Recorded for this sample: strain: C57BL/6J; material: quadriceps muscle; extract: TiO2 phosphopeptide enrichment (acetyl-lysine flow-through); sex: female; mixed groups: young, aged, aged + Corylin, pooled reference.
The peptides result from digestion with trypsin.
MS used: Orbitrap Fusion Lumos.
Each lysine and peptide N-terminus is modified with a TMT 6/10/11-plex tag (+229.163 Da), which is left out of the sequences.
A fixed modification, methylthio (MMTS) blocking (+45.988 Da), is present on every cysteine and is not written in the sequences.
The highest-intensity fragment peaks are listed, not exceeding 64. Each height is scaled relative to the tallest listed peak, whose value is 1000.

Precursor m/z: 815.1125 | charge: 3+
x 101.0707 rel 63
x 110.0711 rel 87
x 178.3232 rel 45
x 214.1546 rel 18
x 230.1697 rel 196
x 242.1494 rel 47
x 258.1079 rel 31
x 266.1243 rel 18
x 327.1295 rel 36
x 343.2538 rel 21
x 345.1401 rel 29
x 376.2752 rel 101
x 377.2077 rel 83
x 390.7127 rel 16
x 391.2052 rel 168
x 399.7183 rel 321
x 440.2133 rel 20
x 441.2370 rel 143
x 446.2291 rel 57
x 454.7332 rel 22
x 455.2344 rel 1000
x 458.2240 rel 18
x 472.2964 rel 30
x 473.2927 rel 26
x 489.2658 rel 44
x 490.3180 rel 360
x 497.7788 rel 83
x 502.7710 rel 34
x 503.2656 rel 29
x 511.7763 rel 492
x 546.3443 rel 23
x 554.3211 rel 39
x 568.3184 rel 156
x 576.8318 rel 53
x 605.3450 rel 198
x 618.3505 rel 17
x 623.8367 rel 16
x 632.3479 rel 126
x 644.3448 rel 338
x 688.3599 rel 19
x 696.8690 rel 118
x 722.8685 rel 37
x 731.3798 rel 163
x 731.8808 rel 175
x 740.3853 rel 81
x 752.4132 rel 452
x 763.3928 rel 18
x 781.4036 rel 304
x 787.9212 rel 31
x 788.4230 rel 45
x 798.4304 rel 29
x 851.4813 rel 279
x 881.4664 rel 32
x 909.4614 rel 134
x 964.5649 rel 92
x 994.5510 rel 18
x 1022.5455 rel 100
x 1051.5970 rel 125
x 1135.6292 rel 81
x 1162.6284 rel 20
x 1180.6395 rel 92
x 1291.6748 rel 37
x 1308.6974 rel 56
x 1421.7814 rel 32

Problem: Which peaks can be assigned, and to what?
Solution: y1 +K = 376.2752 | y2 +N = 490.3180 | y3 +D = 605.3450 | y4 +F = 752.4132 | y5 +V = 851.4813 | y6 +L = 964.5649 | y7 +S = 1051.5970 | y8 +E = 1180.6395 | y9 +Q = 1308.6974 | y10 +L = 1421.7814 | b1 +L = 343.2538 | b2 +E = 472.2964 | b4 +GD = 644.3448 | b5 +H = 781.4036 | b5^2+ = 391.2052 | b6 +Q = 909.4614 | b6^2+ = 455.2344 | b7 +L = 1022.5455 | b7^2+ = 511.7763 | b8 +L = 1135.6292 | b8^2+ = 568.3184 | b9^2+ +Q = 632.3479 | b10^2+ +E = 696.8690 | b11^2+ +S = 740.3853 | y2-NH3 = 473.2927 | y8-H2O = 1162.6284 | y9-NH3 = 1291.6748 | b5-H2O = 763.3928 | b6-H2O^2+ = 446.2291 | b7-H2O^2+ = 502.7710 | b7-NH3^2+ = 503.2656 | b9-NH3^2+ = 623.8367 | b10-NH3^2+ = 688.3599 | b11-H2O^2+ = 731.3798 | b12-H2O^2+ = 787.9212 | a6 = 881.4664 | a7 = 994.5510 | QL-CO internal = 214.1546 | QL internal = 242.1494 | QE internal = 258.1079 | HQ internal = 266.1243 | QES-H2O internal = 327.1295 | QES internal = 345.1401 | LQES internal = 458.2240 | Q immonium = 101.0707 | H immonium = 110.0711 | intact tag = 230.1697 | b11-H2O^2+ M+1 = 731.8808 | b12-H2O^2+ M+1 = 788.4230

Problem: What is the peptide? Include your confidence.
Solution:
1. LEGDHQLLQESLVFDNK (almost certain)

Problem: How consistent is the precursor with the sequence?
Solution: Referenced to the computed m/z of 815.1126, the error is -0.1 ppm.

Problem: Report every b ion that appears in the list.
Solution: b1, b2, b4, b5, b6, b7, b8, b9, b10 and b11.

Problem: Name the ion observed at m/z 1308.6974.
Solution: m/z 1308.6974 is identified as y9, representing the last 9 residues (QESLVFDNK), charge 1+.